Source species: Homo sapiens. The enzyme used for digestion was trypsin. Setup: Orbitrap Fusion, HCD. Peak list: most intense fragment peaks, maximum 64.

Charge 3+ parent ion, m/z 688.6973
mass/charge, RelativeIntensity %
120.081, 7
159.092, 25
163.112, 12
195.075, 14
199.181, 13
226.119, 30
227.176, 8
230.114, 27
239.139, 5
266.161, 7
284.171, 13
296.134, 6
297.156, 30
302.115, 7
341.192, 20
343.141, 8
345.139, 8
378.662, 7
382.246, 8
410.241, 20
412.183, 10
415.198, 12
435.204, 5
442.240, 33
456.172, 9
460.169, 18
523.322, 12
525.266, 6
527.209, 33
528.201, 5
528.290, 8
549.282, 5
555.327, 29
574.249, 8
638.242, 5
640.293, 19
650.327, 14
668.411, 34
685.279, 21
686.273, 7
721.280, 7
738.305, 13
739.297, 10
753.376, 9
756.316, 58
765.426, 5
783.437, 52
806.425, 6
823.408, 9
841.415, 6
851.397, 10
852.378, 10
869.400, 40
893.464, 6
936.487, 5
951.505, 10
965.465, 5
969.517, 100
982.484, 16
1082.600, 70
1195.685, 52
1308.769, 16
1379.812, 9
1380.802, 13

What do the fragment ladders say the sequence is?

A precursor at m/z 688.6973 with charge 3+ means a neutral mass of 2063.070 Da.

y ions: C-terminus first, starting mass water plus a proton (19.018):
y2 284.171: +265.153 = perhaps H + K (order unknown)
y3 341.192: +57.021 = G
y4 442.240: +101.048 = T
y5 555.327: +113.087 = L/I
y6 668.411: +113.084 = L/I
y7 783.437: +115.026 = D
y8 969.517: +186.080 = W
y9 1082.600: +113.083 = L/I
y10 1195.685: +113.085 = L/I
y11 1308.769: +113.084 = L/I
y12 1379.812: +71.043 = A
Subtracting the last y ion from MH+: 684.27 = a gap, left open

Starting from a proton (1.007), the b series reads from the N-terminus:
b2 230.114: +229.107 = perhaps Q + T (order unknown)
b3 345.139: +115.025 = D
b4 460.169: +115.030 = D
b6 685.279: +225.110 = perhaps P + Q (order unknown)
b7 756.316: +71.037 = A
b8 869.400: +113.084 = L/I
b9 982.484: +113.084 = L/I

The steps fix [229.107 Da]DD[225.110 Da]ALLLWDLLTG[265.153 Da], where a mass stands for residues that they leave open. Any L could be I.

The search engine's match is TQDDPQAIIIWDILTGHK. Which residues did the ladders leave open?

229.107 = TQ (calculated 229.106)
225.110 = PQ (calculated 225.111)
265.153 = HK (calculated 265.154)
Calculated mass 2063.069 Da; observed 2063.070 Da.

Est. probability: 99%
Peak identities: 284.171 -> y2 +HK, 341.192 -> y3 +G, 442.240 -> y4 +T, 555.327 -> y5 +L, 668.411 -> y6 +I, 783.437 -> y7 +D, 969.517 -> y8 +W, 1082.600 -> y9 +I, 1195.685 -> y10 +I, 1308.769 -> y11 +I, 1379.812 -> y12 +A, 230.114 -> b2 +TQ, 345.139 -> b3 +D, 460.169 -> b4 +D, 685.279 -> b6 +PQ, 756.316 -> b7 +A, 869.400 -> b8 +I, 982.484 -> b9 +I, 266.161 -> y2-H2O, 765.426 -> y7-H2O, 951.505 -> y8-H2O, 738.305 -> b7-H2O, 851.397 -> b8-H2O, 852.378 -> b8-NH3, 965.465 -> b9-NH3, 199.181 -> int. II-CO, 226.119 -> int. PQ, 227.176 -> int. II, 296.134 -> int. TGH, 297.156 -> int. PQA, 302.115 -> int. WD, 410.241 -> int. PQAI, 412.183 -> int. DPQA, 415.198 -> int. IWD, 456.172 -> int. QDDP, 523.322 -> int. PQAII, 159.092 -> W immonium